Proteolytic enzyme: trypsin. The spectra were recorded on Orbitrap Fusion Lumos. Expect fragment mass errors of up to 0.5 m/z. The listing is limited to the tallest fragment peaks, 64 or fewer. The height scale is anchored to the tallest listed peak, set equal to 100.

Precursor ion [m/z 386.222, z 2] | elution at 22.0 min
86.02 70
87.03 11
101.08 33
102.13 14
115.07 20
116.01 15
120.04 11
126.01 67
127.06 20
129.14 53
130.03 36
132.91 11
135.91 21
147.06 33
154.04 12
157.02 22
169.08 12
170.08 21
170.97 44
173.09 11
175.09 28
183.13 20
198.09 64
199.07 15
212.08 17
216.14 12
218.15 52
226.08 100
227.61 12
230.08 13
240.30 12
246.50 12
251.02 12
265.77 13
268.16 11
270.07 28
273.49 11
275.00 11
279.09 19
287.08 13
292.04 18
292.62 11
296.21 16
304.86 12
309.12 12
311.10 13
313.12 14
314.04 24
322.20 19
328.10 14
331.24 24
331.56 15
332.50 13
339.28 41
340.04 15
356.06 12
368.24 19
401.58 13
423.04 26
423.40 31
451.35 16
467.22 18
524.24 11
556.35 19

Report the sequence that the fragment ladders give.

In neutral form, the 2+ precursor at m/z 386.222 has a mass of 770.429 Da.

From a start of water plus a proton (19.018), the y ions read from the C-terminal end:
y1 147.06: +128.04 = K/Q
y2 218.15: +71.09 = A
y3 331.24: +113.09 = L/I
y5 556.35: +225.11 = a gap that fits K/Q + P (order open)
The last y ion falls 215.09 short of MH+, which corresponds to a gap that fits K/Q + S, or N + T (order open)

b ladder as read from the N-terminus, with a proton (1.007) as the base:
b2 216.14: +215.13 = a gap that fits K/Q + S, or N + T (order open)
b3 313.12: +96.98 = P

From b 313.12, y 331.24 and the neutral mass: 128.08 = K/Q

Partial sequence: [215.13 Da]P(K/Q)LA(K/Q). Leu and Ile weigh the same, so both are written L.

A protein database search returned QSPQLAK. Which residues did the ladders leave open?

215.13 Da is QS, whose residues add up to 215.091.
Total: 770.429 Da calculated, 770.429 Da from the precursor.

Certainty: high
Fragment matches: 147.06 = y(1), 218.15 = y(2), 331.24 = y(3), 556.35 = y(5), 216.14 = b(2), 313.12 = b(3), 129.14 = y(1)-H2O, 198.09 = b(2)-H2O, 296.21 = b(3)-NH3, 101.08 = a(1), 86.02 = immonium L/I